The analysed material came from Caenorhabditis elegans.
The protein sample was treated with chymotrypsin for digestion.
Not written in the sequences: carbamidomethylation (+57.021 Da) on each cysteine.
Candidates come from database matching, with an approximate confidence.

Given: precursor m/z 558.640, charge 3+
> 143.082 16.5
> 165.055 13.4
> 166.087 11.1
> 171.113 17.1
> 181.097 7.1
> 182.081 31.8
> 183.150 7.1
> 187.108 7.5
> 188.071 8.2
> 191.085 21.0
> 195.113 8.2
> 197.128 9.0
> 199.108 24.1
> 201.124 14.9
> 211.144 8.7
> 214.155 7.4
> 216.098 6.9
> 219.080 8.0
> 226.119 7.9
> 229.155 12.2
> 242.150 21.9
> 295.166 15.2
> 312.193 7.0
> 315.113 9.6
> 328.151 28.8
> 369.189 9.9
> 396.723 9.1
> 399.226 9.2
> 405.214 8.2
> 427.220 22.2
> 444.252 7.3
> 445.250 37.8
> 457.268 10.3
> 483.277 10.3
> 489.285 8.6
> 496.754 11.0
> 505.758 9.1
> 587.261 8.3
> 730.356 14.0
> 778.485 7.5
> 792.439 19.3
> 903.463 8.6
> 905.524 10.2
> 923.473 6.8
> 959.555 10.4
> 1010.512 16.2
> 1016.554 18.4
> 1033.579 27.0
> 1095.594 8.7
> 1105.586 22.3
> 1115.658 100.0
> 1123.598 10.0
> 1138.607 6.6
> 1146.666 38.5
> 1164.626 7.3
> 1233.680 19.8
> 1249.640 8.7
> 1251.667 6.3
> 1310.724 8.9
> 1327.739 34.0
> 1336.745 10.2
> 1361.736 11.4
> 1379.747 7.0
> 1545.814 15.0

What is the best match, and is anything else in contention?
KSMPDRPPTKIQLY
How sure: 0.99

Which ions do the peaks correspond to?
[(182.081, "y(1)"), (295.166, "y(2)"), (959.555, "y(8)"), (1115.658, "y(9)"), (1327.739, "y(11)"), (1545.814, "y(13)"), (1010.512, "b(9)"), (505.758, "b(9)²⁺"), (1138.607, "b(10)"), (1379.747, "b(12)"), (405.214, "y(3)-H2O"), (1310.724, "y(11)-NH3"), (199.108, "b(2)-NH3"), (496.754, "b(9)-H2O²⁺"), (1233.680, "b(11)-H2O"), (1361.736, "b(12)-H2O"), (369.189, "int. PDR")]

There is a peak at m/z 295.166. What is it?
It is y(2) at m/z 295.166: the last 2 residues (LY), charge 1+.

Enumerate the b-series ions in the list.
b9, b10 and b12.

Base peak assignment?
The ion at m/z 1115.658 is y(9), corresponding to the last 9 residues (RPPTKIQLY), charge 1+.